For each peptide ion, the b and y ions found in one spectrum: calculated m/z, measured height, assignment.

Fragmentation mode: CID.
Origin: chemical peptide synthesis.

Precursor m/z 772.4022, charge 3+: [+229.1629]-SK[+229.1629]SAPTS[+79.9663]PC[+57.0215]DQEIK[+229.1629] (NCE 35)
317.202 1 b1
337.734 3 b2++
376.276 28 y1
381.250 9 b3++
416.768 45 b4++
465.295 6 b5++
489.360 21 y2
511.263 2 y6++
515.818 11 b6++
559.789 22 y7++
599.318 3 b7++
618.402 15 y3
643.288 3 y8++
647.844 2 b8++
674.460 8 b2
693.812 3 y9++
727.859 86 b9++
742.339 20 y10++
746.461 84 y4
761.492 4 b3
777.857 2 y11++
785.373 33 b10++
821.373 2 y12++
832.529 31 b4
849.402 9 b11++
861.488 17 y5
913.923 18 b12++
929.582 2 b5
970.465 12 b13++
1000.002 3 y13++
1021.519 14 y6
1030.630 13 b6
1118.571 100 y7
1197.628 1 b7
1285.570 1 y8
1386.617 4 y9
1483.670 5 y10

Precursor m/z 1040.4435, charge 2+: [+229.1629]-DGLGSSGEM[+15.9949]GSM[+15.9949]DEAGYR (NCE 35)
338.182 1 y2
345.197 44 b1
395.204 3 y3
402.219 7 b2
466.241 23 y4
515.303 15 b3
572.324 9 b4
595.283 100 y5
659.356 10 b5
710.310 7 y6
711.269 2 y13++
746.388 9 b6
803.410 6 b7
839.838 1 y16++
857.346 3 y7
868.349 2 y17++
932.452 44 b8
944.378 16 y8
1001.399 34 y9
1079.488 8 b9
1136.509 2 b10
1148.435 7 y10
1223.541 3 b11
1277.477 3 y11
1334.499 5 y12
1370.577 2 b12
1421.531 43 y13
1485.604 41 b13
1508.563 3 y14
1565.584 10 y15
1614.646 14 b14
1678.668 2 y16
1685.683 5 b15
1735.690 28 y17
1742.705 2 b16
1905.768 1 b17

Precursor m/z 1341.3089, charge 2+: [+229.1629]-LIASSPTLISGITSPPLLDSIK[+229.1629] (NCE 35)
376.276 2 y1
456.338 11 b2
489.360 2 y2
527.375 11 b3
576.392 32 y3
614.407 13 b4
691.419 7 y4
701.440 27 b5
804.503 6 y5
899.540 12 b7
917.587 2 y6
1012.624 28 b8
1014.640 10 y7
1111.692 100 y8
1113.643 4 y20++
1125.708 48 b9
1198.724 26 y9
1212.740 15 b10
1269.762 10 b11
1299.772 38 y10
1382.846 25 b12
1412.856 6 y11
1469.878 16 y12
1483.893 17 b13
1556.910 47 y13
1570.925 22 b14
1669.994 14 y14
1783.078 3 y15
1878.115 2 b17
1884.125 1 y16
1981.178 18 y17
1991.199 2 b18

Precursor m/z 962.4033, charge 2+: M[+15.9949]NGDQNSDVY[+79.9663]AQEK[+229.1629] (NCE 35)
319.107 2 b3
376.276 33 y1
434.134 11 b4
505.318 32 y2
562.193 9 b5
624.789 3 y8++
633.377 26 y3
676.236 10 b6
681.811 2 y9++
704.414 74 y4
745.840 18 y10++
763.268 9 b7
803.353 10 y11++
831.864 15 y12++
878.294 15 b8
947.444 100 y5
977.363 5 b9
1046.512 34 y6
1161.539 35 y7
1220.393 12 b10
1248.571 36 y8
1291.430 10 b11
1362.614 25 y9
1419.488 5 b12
1548.531 7 b13
1605.699 3 y11
1662.721 2 y12